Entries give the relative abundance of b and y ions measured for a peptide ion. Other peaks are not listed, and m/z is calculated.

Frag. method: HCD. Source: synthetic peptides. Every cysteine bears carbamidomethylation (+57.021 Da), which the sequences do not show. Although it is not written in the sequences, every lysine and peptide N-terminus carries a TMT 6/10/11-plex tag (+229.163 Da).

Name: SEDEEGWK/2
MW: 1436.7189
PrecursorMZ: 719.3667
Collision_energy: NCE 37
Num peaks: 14
317.202 22 b1
376.276 60 y1
446.245 24 b2
561.272 100 b3
562.355 18 y2
619.377 59 y3
690.314 34 b4
748.419 26 y4
819.357 43 b5
876.378 36 b6
877.462 43 y5
992.489 17 y6
1062.458 20 b7
1121.531 11 y7

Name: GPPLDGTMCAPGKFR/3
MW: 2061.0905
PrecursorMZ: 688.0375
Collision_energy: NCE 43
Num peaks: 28
175.119 38 y1
287.192 100 b1
322.187 9 y2
368.737 1 y4^2+
384.244 45 b2
417.263 14 y5^2+
481.297 2 b3
532.797 4 y7^2+
594.381 24 b4
598.318 3 y8^2+
648.841 2 y9^2+
677.352 9 y10^2+
709.408 41 b5
734.866 4 y11^2+
736.467 3 y4
766.430 19 b6
833.519 28 y5
839.934 4 y13^2+
867.477 15 b7
904.557 11 y6
998.518 4 b8
1064.587 9 y7
1158.548 2 b9
1195.628 6 y8
1296.675 2 y9
1353.697 8 y10
1468.724 3 y11
1678.861 2 y13

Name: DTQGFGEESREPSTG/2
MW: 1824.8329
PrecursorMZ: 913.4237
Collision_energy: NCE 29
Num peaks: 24
177.087 4 y2
345.197 59 b1
361.172 25 y4
446.245 18 b2
490.214 3 y5
574.303 21 b3
631.325 12 b4
646.315 6 y6
668.820 28 b10^2+
733.348 100 y7
778.393 20 b5
781.868 3 b12^2+
825.384 14 b13^2+
835.415 9 b6
862.390 20 y8
875.908 19 b14^2+
964.457 26 b7
1048.454 16 y10
1093.500 33 b8
1180.532 4 b9
1195.523 7 y11
1252.544 19 y12
1380.603 9 y13
1481.650 26 y14

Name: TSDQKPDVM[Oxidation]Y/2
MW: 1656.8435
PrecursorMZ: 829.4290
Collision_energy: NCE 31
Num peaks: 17
329.117 1 y2
331.218 5 b1
418.250 2 b2
509.800 13 b5^2+
533.277 27 b3
558.327 2 b6^2+
615.840 100 b7^2+
640.265 5 y5
661.335 4 b4
665.374 23 b8^2+
738.892 10 b9^2+
997.523 2 y6
1018.593 8 b5
1125.581 6 y7
1230.673 3 b7
1327.640 2 y9
1329.741 1 b8

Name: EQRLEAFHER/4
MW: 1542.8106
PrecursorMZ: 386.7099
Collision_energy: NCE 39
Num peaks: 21
175.119 62 y1
221.114 62 y3^2+
294.648 8 y4^2+
304.162 79 y2
322.190 50 b3^2+
330.167 3 y5^2+
359.213 19 b1
378.732 16 b4^2+
394.688 1 y6^2+
395.876 2 y9^3+
441.220 44 y3
443.253 100 b5^2+
478.772 24 b6^2+
487.271 5 b2
552.306 7 b7^2+
588.289 6 y4
593.310 2 y9^2+
659.326 4 y5
788.369 2 y6
885.499 2 b5
956.536 2 b6